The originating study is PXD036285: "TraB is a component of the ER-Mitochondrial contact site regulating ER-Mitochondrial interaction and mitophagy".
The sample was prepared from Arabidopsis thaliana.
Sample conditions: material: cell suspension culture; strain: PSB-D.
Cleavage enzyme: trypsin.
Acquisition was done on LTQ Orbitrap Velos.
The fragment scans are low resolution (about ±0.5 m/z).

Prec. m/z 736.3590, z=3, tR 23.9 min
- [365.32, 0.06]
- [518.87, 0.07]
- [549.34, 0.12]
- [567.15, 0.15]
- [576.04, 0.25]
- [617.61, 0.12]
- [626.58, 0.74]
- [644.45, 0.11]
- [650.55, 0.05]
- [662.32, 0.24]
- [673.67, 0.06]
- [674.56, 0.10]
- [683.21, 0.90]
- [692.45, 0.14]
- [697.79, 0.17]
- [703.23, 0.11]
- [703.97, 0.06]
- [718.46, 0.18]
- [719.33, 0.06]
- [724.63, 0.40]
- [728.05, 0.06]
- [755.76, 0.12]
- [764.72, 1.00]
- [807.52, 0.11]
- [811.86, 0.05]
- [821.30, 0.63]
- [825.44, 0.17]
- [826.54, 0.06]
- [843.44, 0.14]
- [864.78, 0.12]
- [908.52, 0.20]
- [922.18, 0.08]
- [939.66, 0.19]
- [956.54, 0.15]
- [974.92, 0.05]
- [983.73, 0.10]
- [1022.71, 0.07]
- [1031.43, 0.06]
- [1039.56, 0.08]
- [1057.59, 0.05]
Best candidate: QISC(triox)SLYLTNKTDNNVAFK 0.85
Mods: trioxidation on C4
Intensity explained: 75%
Bond coverage: 12 of 18
Neutral mass: 2206.055 Da
Residues whose order the peaks leave open: Q1-I2, S3-C4, N14-V16, A17-K19
Peaks accounted for: 365.32 = y3; 692.45 = y6; 807.52 = y7; 908.52 = y8; 518.87 = y9^2; 576.04 = y10^2; 626.58 = y11^2; 683.21 = y12^2; 764.72 = y13^2; 821.30 = y14^2; 864.78 = y15^2; 983.73 = y17^2; 843.44 = b7; 956.54 = b8; 1057.59 = b9; 650.55 = b11^2; 922.18 = b16^2; 617.61 = y11-H2O^2; 549.34 = b5-H2O; 662.32 = b6-H2O; 825.44 = b7-H2O; 1039.56 = b9-H2O; 567.15 = b5 or y10-H2O^2; 826.54 = b7-H2O M+1